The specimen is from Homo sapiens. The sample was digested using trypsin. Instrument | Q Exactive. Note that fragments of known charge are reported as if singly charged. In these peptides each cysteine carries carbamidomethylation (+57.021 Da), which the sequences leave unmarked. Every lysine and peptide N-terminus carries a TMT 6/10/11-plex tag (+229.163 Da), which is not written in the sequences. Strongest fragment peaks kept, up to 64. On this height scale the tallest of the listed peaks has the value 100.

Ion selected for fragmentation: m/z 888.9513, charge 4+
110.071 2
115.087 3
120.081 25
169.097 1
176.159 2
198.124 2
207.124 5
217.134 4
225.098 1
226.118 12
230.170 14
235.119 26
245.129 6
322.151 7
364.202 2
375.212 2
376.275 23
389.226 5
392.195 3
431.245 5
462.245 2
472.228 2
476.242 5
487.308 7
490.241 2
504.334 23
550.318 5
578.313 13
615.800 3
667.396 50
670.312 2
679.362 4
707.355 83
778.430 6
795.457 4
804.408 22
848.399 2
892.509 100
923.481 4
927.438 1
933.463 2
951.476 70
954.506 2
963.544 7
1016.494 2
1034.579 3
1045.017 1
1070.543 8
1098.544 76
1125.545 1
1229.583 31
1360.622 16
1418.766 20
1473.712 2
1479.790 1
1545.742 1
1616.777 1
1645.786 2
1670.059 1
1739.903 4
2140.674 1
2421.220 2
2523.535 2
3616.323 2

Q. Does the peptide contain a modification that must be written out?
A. No, none.

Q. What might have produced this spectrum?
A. SNFEPFFMMIATPAPHSPWTAAPQYQK (0.99)

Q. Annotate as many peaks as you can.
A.
110.071	Imm-H
120.081	Imm-F
169.097	int PA
198.124	int PQ-CO
207.124	int PH-CO
217.134	int PF-CO
225.098	int HS
226.118	int PQ
230.170	cleaved tag
235.119	int PH
245.129	int PF
322.151	int PHS
376.275	y1
392.195	int PFF
431.245	b2
487.308	y2-NH3
490.241	int PAPHS
504.334	y2
550.318	a3
578.313	b3
667.396	y3
679.362	a4
707.355	b4
778.430	y4-NH3
795.457	y4
804.408	b5
892.509	y5
923.481	a6
933.463	b6-H2O
951.476	b6
954.506	y15++
963.544	y6
1034.579	y7
1070.543	a7
1098.544	b7
1229.583	b8
1360.622	b9
1418.766	y10
1473.712	b10
1645.786	b12
1739.903	y13

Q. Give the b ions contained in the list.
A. b2, b3, b4, b5, b6, b7, b8, b9, b10 and b12.

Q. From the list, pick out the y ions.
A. y1, y2, y3, y4, y5, y6, y7, y10, y13 and y15.

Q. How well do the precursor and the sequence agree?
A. Calculation gives m/z 888.9517, hence an error of -0.4 ppm.

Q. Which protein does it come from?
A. N-acetylglucosamine-6-sulfatase (GNS, P15586), residues 220 to 246.